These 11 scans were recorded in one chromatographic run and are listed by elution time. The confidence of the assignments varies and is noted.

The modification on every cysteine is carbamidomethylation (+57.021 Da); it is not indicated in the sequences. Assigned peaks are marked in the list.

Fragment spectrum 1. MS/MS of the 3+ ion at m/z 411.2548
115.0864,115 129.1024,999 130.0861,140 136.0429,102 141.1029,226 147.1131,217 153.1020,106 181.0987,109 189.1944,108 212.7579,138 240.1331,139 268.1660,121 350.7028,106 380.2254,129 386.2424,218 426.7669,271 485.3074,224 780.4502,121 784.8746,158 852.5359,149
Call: no peptide assigned

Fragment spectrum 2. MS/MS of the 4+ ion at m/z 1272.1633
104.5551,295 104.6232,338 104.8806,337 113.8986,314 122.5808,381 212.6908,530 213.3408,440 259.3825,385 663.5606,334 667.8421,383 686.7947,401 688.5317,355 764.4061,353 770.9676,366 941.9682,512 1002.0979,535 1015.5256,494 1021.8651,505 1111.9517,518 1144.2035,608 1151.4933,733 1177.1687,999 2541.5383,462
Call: none found

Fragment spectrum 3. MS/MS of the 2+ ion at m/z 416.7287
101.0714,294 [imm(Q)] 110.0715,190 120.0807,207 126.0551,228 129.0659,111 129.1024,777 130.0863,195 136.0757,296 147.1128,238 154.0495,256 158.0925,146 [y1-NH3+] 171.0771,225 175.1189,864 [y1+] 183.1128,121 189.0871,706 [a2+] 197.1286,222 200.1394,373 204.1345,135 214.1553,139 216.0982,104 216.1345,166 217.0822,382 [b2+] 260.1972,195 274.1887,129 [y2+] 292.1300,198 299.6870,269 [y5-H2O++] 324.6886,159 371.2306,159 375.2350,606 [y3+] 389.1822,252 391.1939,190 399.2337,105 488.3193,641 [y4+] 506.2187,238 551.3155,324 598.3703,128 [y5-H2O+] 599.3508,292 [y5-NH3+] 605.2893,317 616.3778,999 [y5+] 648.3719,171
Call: SEQITVR (95%)

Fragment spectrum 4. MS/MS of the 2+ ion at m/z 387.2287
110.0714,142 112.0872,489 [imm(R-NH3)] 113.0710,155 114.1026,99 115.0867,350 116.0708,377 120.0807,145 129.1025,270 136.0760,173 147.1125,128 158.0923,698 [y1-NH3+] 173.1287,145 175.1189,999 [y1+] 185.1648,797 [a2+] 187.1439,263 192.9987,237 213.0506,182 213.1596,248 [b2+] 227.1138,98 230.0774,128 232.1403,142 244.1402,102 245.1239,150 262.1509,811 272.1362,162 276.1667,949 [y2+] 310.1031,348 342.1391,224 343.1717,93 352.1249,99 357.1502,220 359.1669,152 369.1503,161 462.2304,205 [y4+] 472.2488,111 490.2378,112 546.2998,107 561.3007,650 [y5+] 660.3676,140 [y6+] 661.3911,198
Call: LVVADTR (85%)

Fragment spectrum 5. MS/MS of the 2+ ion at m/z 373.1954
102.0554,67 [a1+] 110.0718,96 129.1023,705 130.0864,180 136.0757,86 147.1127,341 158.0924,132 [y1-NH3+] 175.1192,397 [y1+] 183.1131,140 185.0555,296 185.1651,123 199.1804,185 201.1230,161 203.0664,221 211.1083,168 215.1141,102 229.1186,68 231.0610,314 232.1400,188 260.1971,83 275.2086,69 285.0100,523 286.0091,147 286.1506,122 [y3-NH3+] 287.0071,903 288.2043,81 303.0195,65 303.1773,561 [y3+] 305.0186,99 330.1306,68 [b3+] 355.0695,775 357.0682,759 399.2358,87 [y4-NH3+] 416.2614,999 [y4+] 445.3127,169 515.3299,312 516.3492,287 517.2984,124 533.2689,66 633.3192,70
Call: EAELGAR (50%); EEALAGR (5%)

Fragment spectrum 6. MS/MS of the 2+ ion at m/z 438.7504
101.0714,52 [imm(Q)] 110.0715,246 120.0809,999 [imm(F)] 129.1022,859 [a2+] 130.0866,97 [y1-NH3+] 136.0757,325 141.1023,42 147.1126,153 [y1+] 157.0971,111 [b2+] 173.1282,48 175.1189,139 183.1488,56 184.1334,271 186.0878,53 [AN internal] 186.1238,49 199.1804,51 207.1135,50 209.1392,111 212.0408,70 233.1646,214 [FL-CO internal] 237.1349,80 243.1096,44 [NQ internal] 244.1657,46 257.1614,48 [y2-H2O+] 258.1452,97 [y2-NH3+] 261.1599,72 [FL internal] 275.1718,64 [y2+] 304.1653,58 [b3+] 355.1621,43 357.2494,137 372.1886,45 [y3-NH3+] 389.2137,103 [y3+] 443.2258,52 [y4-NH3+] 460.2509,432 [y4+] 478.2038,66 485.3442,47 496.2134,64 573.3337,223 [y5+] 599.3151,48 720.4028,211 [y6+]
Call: GVFLANQK (95%)

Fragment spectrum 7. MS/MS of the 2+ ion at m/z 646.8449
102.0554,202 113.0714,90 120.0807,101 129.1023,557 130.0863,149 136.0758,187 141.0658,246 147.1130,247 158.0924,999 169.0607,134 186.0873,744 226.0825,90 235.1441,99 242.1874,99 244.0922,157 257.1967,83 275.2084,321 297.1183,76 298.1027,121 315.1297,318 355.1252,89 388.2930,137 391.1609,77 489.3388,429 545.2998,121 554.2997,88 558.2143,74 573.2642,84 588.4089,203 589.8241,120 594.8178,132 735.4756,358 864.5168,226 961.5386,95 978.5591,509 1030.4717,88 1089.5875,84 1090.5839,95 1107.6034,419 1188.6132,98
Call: no reliable match

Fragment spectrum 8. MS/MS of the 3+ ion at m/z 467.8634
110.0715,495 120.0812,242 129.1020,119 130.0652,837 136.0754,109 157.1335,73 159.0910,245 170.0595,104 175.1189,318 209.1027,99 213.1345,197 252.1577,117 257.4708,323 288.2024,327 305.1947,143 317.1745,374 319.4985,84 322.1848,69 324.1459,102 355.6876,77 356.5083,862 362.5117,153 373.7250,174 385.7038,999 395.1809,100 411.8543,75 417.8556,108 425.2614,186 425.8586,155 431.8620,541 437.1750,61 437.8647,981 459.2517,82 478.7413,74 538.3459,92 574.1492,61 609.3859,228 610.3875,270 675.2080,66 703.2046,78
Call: unassigned

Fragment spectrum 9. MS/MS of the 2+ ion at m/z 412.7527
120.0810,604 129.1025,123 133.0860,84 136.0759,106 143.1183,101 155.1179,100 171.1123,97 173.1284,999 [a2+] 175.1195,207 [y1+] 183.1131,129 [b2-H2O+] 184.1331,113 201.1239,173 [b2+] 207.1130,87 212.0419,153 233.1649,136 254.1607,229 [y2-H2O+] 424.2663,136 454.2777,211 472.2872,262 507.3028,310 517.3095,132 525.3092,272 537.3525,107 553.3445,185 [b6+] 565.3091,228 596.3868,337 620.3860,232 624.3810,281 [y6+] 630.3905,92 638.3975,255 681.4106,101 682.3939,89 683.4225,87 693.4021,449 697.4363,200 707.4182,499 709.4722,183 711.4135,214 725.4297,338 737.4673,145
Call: TVAPALPR (30%)

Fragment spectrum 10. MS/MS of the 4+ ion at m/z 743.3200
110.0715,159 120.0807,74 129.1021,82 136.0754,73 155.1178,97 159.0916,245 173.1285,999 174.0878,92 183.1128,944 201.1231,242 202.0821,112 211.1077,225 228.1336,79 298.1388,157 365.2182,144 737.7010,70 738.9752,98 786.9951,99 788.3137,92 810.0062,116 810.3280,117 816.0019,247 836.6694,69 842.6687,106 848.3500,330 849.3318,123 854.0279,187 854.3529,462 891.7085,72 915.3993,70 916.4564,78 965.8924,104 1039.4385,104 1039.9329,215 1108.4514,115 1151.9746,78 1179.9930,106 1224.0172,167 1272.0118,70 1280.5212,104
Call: unassigned

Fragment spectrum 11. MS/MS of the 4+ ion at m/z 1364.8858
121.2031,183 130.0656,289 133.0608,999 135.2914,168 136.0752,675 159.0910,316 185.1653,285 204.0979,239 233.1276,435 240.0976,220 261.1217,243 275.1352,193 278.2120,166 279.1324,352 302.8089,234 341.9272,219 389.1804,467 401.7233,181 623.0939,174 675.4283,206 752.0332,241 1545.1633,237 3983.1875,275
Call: not identified

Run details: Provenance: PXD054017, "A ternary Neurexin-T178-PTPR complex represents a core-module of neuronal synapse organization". Organisms in this study: Mus musculus and Rattus norvegicus. The peptides come from proteins digested with trypsin.